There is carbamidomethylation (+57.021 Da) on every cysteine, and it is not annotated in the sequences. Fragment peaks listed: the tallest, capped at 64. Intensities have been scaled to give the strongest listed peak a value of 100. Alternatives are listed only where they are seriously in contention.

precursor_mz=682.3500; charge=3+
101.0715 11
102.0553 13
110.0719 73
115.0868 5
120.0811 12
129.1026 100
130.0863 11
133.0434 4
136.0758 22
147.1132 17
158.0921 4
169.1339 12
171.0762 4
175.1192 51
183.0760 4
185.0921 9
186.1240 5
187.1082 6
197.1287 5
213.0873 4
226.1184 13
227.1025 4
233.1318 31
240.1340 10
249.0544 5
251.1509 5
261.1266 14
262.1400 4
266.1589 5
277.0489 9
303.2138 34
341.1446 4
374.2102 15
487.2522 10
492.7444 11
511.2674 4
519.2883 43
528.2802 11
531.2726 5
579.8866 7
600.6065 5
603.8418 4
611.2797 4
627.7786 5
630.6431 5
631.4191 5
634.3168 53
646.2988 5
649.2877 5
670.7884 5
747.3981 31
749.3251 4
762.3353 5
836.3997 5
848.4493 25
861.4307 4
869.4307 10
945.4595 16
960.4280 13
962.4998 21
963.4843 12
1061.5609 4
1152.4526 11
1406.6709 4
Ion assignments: 175.12 = y1 +R, 303.21 = y2 +K, 519.29 = y4 +SE, 634.32 = y5 +D, 747.40 = y6 +L, 848.45 = y7 +T, 962.50 = y8 +N, 1061.56 = y9 +V, 1406.67 = y12 +TED, 261.13 = b2 +M[+15.9949]L, 374.21 = b3 +I, 511.27 = b4 +H, 492.74 = b8^2, 158.09 = y1-NH3, 945.46 = y8-NH3, 197.13 = b2-CH4SO, 233.13 = a2, 251.15 = internal IH, 266.16 = internal HK, 102.06 = imm(E), 110.07 = imm(H)
Candidate sequences: {"M[+15.9949]LIHKTEDVNTLDSEKR": "confident"}
PTMs: oxidation on M1 | Matched intensity: 53% | Species: Homo sapiens | Measured neutral mass: 2044.028 Da

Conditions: Material from Homo sapiens was analysed. Conditions of this sample: material: peripheral blood mononuclear cells; treatment: untreated control; extract: cytoplasmic proteins; method: LC-MS/MS, Q Exactive. Proteins were proteolysed with trypsin. The method of fragmentation was HCD.